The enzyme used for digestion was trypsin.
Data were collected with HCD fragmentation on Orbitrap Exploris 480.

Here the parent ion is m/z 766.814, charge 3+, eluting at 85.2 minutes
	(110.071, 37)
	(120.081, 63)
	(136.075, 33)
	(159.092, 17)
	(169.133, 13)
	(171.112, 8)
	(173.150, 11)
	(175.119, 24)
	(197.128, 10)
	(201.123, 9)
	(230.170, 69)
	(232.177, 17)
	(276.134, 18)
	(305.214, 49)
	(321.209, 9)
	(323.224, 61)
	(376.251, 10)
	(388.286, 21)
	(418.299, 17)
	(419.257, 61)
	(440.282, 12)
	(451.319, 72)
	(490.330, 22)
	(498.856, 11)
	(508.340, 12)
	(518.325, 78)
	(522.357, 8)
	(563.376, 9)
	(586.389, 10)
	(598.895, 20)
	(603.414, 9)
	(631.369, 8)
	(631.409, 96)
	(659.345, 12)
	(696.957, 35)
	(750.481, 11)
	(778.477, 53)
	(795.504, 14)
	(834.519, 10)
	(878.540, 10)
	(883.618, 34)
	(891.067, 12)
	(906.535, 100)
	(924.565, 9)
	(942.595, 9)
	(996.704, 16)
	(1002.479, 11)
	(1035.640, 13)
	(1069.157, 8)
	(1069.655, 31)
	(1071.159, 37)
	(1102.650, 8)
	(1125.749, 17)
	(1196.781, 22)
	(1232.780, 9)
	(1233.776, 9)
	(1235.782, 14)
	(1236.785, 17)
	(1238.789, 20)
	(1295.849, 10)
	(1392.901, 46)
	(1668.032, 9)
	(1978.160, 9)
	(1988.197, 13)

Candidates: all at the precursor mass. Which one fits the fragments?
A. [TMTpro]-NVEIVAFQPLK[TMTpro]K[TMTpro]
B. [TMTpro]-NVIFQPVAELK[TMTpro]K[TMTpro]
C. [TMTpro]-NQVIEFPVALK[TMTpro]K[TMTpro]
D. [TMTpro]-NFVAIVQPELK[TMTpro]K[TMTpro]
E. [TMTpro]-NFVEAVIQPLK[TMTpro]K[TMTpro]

Candidate B. Matched ions (b and y): 8 for A, 21 for B, 6 for C, 8 for D and 6 for E.

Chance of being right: 0.99
Ion assignments: immonium F = 120.081, internal PV-CO = 169.133, internal VA = 171.112, internal PV = 197.128, internal FQ = 276.134, whole tag = 305.214, b1 = 419.257, y1 = 451.319, a2 = 490.330, y3^2 = 498.856, b2 = 518.325, y4^2 = 563.376, y5^2 = 598.895, a3 = 603.414, b3 = 631.409, y7^2 = 696.957, a4 = 750.481, b4 = 778.477, y9^2 = 834.519, a5 = 878.540, y2 = 883.618, y10^2 = 891.067, b5 = 906.535, b11^2 = 924.565, internal PVAELK[TMTpro] = 942.595, y3 = 996.704, b7 = 1102.650, y4 = 1125.749, y5 = 1196.781, y6 = 1295.849, y7 = 1392.901, y9 = 1668.032